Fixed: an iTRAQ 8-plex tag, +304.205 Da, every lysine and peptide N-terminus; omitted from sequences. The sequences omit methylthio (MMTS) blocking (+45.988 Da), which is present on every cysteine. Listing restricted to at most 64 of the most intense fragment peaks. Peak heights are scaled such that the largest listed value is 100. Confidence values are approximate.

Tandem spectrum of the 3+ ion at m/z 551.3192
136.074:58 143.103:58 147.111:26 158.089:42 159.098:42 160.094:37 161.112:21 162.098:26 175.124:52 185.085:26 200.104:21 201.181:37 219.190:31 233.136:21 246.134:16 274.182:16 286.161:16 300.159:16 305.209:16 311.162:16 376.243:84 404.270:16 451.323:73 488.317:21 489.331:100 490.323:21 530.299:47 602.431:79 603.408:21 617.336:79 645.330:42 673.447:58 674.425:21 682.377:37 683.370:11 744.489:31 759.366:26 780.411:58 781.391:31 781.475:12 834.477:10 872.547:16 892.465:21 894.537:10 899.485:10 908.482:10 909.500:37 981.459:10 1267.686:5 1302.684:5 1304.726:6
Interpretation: ALIAAQYSGAQVR - 99%
Elemental formula: C66[13C]7H122N21[15N]O21 | Monoisotopic mass: 1650.9360 Da | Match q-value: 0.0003 | Protein match: Elongation factor 1-gamma (EEF1G, P26641) | Protein positions: 18-30 | Organism: Homo sapiens
Peak annotations: 274.182 [y2]; 530.299 [y5]; 617.336 [y6]; 780.411 [y7]; 376.243 [b1]; 489.331 [b2]; 673.447 [b4]; 744.489 [b5]; 872.547 [b6]; 158.089 [y1-NH3]; 300.159 [y6-H2O++]; 136.074 [immonium Y]; 305.209 [intact tag]

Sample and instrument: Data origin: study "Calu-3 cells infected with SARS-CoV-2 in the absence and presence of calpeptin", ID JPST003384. The sample was sourced from Homo sapiens. The sample: strain: Calu-3; material: cells. Enzyme used for proteolysis: trypsin. Mass spectrometer used: TripleTOF 5600.